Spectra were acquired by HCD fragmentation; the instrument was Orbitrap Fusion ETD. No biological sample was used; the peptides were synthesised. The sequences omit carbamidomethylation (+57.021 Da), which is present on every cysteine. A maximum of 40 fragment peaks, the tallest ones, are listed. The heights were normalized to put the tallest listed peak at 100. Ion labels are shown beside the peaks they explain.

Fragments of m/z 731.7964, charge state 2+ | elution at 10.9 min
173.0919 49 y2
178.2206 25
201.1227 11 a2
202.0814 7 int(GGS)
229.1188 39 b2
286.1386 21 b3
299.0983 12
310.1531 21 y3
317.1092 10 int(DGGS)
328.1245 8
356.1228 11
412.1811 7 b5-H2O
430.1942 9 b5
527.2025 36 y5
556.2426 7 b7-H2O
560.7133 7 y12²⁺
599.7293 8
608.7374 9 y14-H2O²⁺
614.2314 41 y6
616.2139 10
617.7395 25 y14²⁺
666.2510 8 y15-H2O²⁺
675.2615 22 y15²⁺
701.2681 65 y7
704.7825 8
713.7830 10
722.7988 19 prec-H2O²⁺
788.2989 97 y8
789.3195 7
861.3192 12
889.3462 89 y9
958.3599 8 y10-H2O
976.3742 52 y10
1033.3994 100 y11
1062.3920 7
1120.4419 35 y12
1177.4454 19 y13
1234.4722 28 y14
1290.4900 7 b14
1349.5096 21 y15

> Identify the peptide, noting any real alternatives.
* LDGGSGSTSSSGCHPG	very high, 99%